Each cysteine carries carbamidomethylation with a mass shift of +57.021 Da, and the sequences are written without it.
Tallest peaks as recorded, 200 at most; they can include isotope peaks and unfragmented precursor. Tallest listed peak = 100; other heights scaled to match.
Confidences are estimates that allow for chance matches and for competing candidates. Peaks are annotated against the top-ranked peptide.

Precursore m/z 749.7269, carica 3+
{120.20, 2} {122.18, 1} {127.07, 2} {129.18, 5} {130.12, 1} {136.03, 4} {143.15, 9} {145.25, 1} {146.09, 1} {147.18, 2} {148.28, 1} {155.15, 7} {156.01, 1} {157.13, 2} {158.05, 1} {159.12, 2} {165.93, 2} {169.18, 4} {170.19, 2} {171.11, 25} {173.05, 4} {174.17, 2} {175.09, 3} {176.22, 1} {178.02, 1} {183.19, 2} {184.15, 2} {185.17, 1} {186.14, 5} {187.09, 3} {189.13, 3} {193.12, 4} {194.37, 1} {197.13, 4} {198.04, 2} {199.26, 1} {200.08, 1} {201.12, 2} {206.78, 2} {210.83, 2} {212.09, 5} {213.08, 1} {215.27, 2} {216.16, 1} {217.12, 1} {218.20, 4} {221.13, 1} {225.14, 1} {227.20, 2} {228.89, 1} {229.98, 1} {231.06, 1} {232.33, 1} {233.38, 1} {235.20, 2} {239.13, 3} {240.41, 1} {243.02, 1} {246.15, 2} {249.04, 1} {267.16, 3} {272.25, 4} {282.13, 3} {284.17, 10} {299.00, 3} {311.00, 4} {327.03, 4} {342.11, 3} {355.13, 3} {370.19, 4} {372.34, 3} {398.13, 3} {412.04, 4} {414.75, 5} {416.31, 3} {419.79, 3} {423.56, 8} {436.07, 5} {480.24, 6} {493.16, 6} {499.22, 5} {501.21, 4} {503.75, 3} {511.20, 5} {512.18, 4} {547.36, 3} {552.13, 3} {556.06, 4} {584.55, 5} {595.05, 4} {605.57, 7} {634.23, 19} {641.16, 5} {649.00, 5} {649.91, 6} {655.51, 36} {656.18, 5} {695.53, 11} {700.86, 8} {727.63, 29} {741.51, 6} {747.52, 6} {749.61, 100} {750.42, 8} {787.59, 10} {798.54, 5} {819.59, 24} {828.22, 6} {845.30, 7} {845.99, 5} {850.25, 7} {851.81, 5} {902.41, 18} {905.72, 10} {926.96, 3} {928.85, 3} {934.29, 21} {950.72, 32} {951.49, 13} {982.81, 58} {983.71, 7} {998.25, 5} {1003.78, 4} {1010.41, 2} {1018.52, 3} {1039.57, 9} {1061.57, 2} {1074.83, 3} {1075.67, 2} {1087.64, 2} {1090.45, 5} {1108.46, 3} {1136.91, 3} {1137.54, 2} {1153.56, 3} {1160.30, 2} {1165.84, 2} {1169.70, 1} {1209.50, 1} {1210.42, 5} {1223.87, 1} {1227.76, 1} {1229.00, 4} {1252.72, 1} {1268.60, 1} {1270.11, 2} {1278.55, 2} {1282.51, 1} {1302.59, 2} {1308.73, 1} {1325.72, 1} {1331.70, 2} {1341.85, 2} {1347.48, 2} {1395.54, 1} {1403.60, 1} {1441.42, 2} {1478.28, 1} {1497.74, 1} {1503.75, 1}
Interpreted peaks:
m/z 175.09: y1 +R
m/z 416.31: y4 +AGL
m/z 828.22: y7 +M(+15.99)HQ
m/z 414.75: y7++
m/z 1153.56: y10 +PLD
m/z 655.51: y11++ +R
m/z 727.63: y13++ +GS
m/z 819.59: y15++ +AI
m/z 905.72: y17++ +GD
m/z 934.29: y18++ +G
m/z 982.81: y19++ +P
m/z 171.11: b2 +VA
m/z 284.17: b3 +L
m/z 143.15: a2
Sequences that fit:
- VALPGGDAIGSRPLDM(+15.99)HQAGLR - 99%
Modified residues: oxidation on M16; Calculated monoisotopic mass: 2246.1590 Da; Precursor mass error: -0.1 ppm; Explained intensity: 28%; Cleavages seen: 11 of 21

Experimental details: The sample was obtained from Mycolicibacterium smegmatis. Conditions of this sample: material: whole cells; medium: Middlebrook 7H9; time: mid-exponential phase (OD600 0.8); genotype: nagA deletion mutant. Enzyme: trypsin. MS instrument: Orbitrap Fusion. Fragment tolerance: 0.5 m/z.